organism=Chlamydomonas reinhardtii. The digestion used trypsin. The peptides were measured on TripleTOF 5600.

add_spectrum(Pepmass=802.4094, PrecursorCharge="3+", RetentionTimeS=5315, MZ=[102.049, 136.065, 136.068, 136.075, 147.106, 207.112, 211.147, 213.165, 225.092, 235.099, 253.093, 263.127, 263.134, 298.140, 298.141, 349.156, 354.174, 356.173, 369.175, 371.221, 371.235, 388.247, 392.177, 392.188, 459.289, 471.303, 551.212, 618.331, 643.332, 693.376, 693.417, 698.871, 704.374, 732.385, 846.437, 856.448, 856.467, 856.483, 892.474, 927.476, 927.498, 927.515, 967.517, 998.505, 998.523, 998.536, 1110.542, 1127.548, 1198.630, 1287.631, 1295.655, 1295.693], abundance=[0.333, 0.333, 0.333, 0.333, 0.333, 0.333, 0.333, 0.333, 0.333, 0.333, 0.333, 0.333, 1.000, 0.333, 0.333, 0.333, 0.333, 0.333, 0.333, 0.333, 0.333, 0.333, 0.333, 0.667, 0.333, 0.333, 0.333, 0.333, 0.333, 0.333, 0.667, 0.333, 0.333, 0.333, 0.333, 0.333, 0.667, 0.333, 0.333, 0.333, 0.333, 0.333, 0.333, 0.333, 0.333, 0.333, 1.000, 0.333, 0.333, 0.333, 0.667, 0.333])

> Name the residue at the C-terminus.
K, lysine.

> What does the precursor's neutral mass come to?
Neutral mass: 2404.206 Da; formula: (m/z − 1.00728) × 3.

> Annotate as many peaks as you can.
imm Y 136.08; b2 263.13; int. PAE 298.14; int. PAEA 369.18; y3-NH3 371.24; y3 388.25; b3 392.18; y4 459.29; y6 693.38; y13 2+ 698.87; b6 732.39; b7 846.44; y7 856.45; y8 927.50; y18-H2O 2+ 998.51; y9 998.54; b9 1110.54; y10 1127.55; y11 1198.63; y12 1295.66

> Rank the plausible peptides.
VYEVLQNYTPAEAAYSFAQLK
Certainty: 99%
Also possible: none

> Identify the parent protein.
Uncharacterized protein (CHLRE_03g164700v5, A0A2K3DWN5), residues 224 to 244.